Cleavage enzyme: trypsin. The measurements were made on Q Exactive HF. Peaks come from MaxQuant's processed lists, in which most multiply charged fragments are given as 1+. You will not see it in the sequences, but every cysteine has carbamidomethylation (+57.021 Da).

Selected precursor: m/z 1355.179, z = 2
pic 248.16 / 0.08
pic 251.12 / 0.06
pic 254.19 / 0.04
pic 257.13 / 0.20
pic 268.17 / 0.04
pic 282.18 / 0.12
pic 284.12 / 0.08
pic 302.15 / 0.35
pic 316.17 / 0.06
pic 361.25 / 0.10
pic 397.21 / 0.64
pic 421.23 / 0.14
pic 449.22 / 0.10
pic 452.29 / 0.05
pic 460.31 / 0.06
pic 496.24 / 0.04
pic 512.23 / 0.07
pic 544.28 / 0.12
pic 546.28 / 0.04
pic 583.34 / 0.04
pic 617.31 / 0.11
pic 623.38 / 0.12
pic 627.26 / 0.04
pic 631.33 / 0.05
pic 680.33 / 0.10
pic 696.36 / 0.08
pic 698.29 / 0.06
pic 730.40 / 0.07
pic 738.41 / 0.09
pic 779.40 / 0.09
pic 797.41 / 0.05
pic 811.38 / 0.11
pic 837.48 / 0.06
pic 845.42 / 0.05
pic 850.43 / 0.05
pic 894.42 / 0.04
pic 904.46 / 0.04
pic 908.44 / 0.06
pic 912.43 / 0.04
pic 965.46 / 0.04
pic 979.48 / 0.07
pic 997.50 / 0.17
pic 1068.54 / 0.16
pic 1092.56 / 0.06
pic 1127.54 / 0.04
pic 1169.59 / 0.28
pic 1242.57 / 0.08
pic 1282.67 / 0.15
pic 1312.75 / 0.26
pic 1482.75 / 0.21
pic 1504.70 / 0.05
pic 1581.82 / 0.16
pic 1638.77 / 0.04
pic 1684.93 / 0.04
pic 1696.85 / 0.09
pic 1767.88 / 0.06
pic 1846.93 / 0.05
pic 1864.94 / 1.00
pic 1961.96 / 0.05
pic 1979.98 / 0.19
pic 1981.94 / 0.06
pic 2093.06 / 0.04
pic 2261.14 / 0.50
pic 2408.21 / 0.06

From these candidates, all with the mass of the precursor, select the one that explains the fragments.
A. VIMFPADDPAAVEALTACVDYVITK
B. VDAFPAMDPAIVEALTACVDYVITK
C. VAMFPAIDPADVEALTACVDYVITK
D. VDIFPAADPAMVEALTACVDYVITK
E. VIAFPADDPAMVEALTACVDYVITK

The answer is C, VAMFPAIDPADVEALTACVDYVITK.

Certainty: almost certain
Fragment ions: y(2) (248.16) | y(3) (361.25) | y(4) (460.31) | y(5) (623.38) | y(6) (738.41) | y(7) (837.48) | y(8) (997.50) | y(9) (1068.54) | y(10) (1169.59) | y(11) (1282.67) | y(13) (1482.75) | y(14) (1581.82) | y(15) (1696.85) | y(16) (1767.88) | y(17) (1864.94) | y(18) (1979.98) | y(19) (2093.06) | y(21) (2261.14) | y(22) (2408.21) | b(3) (302.15) | b(4) (449.22) | b(5) (546.28) | b(6) (617.31) | b(7) (730.40) | b(8) (845.42) | y(17)-H2O (1846.93) | y(18)-H2O (1961.96) | a(4) (421.23) | internal-PAI (282.18) | internal-DPA (284.12) | internal-FPA (316.17) | internal-PAID (397.21) | internal-PADVE (512.23)